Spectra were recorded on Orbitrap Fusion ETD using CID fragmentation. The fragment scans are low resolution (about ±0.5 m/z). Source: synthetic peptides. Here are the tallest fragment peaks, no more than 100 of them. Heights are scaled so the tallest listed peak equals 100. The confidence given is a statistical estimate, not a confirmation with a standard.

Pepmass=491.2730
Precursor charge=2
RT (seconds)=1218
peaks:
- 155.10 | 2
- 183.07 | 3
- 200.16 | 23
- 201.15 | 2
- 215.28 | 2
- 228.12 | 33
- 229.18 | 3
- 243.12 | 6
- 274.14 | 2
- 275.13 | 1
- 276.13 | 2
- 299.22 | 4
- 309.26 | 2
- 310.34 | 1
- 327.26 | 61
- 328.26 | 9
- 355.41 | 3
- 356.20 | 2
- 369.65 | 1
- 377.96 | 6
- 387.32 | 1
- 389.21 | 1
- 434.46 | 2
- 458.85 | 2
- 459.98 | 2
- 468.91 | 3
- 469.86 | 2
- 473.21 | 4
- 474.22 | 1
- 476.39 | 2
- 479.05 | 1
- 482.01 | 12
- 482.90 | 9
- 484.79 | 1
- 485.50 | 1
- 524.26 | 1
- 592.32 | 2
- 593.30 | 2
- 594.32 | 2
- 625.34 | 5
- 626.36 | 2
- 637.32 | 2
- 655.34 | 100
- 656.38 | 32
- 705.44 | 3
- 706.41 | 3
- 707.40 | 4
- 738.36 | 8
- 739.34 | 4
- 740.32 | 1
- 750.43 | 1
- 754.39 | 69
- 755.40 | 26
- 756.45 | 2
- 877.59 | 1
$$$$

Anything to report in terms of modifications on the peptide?
No reportable modification.

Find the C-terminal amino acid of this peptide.
Lysine, symbol K.

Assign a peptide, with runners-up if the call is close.
NIVPPDAQK
Estimated probability: 0.90

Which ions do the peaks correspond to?
y6 at 655.34, y7 at 754.39, b3 at 327.26, b2 at 228.12, y6 isotope at 656.38, y7 isotope at 755.40, a2 at 200.16, precursor-H2O++ at 482.01, y7++ at 377.96, b7 at 707.40, a3 at 299.22, y8++ at 434.46

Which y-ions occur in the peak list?
y6, y7 and y8.

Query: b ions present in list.
b2, b3 and b7.

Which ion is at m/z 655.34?
m/z 655.34 is assigned as y6, that is, the last 6 residues (PPDAQK), charge 1+.